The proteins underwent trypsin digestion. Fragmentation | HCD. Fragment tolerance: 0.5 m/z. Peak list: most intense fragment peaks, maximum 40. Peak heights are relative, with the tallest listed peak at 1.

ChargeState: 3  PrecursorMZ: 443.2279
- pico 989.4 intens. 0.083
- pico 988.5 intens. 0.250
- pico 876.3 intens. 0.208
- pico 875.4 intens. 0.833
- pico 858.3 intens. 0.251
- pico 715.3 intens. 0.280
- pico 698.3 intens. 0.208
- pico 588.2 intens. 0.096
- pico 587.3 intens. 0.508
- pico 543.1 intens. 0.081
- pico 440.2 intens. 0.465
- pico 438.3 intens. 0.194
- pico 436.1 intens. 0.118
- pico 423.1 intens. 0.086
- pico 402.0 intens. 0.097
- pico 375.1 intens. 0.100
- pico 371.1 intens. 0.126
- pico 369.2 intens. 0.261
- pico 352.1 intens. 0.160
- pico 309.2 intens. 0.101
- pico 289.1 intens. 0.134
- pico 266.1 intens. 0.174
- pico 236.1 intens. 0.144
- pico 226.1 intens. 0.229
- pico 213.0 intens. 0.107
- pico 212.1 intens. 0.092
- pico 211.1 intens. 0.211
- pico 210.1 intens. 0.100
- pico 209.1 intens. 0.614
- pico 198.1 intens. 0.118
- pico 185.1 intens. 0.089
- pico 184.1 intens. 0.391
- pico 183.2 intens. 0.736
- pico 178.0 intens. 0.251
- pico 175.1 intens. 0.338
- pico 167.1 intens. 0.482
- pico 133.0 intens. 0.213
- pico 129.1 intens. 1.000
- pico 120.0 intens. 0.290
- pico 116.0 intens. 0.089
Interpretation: NKPIC(+57.02)QFAH(+57.02)R
Estimated probability: 0.90
Precursor mass error: +0.3 ppm
Matched intensity: 48%
Bonds covered: 8 of 9
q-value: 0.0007
Stretches of unproven order: N1-K2
Peak identities:
- pico 989.4 intens. 0.083 y7 13C
- pico 988.5 intens. 0.250 y7
- pico 876.3 intens. 0.208 y6 13C
- pico 875.4 intens. 0.833 y6
- pico 858.3 intens. 0.251 y6-NH3
- pico 715.3 intens. 0.280 y5
- pico 698.3 intens. 0.208 y5-NH3
- pico 588.2 intens. 0.096 y4 13C
- pico 587.3 intens. 0.508 y4
- pico 543.1 intens. 0.081 y8 2+
- pico 440.2 intens. 0.465 y3
- pico 438.3 intens. 0.194 y6 2+
- pico 436.1 intens. 0.118 n/a
- pico 423.1 intens. 0.086 y3-NH3
- pico 402.0 intens. 0.097 n/a
- pico 375.1 intens. 0.100 n/a
- pico 371.1 intens. 0.126 b6 2+
- pico 369.2 intens. 0.261 y2
- pico 352.1 intens. 0.160 y2-NH3
- pico 309.2 intens. 0.101 n/a
- pico 289.1 intens. 0.134 n/a
- pico 266.1 intens. 0.174 n/a
- pico 236.1 intens. 0.144 n/a
- pico 226.1 intens. 0.229 b2-NH3
- pico 213.0 intens. 0.107 n/a
- pico 212.1 intens. 0.092 n/a
- pico 211.1 intens. 0.211 n/a
- pico 210.1 intens. 0.100 n/a
- pico 209.1 intens. 0.614 n/a
- pico 198.1 intens. 0.118 n/a
- pico 185.1 intens. 0.089 n/a
- pico 184.1 intens. 0.391 n/a
- pico 183.2 intens. 0.736 n/a
- pico 178.0 intens. 0.251 n/a
- pico 175.1 intens. 0.338 y1
- pico 167.1 intens. 0.482 n/a
- pico 133.0 intens. 0.213 n/a
- pico 129.1 intens. 1.000 n/a
- pico 120.0 intens. 0.290 immonium F
- pico 116.0 intens. 0.089 n/a